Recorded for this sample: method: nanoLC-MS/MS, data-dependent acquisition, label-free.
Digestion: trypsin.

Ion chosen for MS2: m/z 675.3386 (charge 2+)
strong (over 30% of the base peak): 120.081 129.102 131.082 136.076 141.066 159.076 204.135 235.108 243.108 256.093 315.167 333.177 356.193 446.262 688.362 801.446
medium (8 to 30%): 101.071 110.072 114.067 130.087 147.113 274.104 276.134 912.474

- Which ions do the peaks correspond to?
  147.11 y1 +K, 204.14 y2 +G, 333.18 y3 +Q[Deamidated], 446.26 y4 +L, 688.36 y6 +NQ, 801.45 y7 +L, 159.08 b2 +GT, 274.10 b3 +D, 129.10 y1-H2O, 130.09 y1-NH3, 315.17 y3-H2O, 912.47 y8-NH3, 141.07 b2-H2O, 256.09 b3-H2O, 131.08 a2, 243.11 int(NQ), 276.13 int(FQ), 356.19 int(QLN), 101.07 Q immonium, 120.08 F immonium

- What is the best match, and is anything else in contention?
  GTDFQLNQLQ[Deamidated]GK
Probability correct: 99%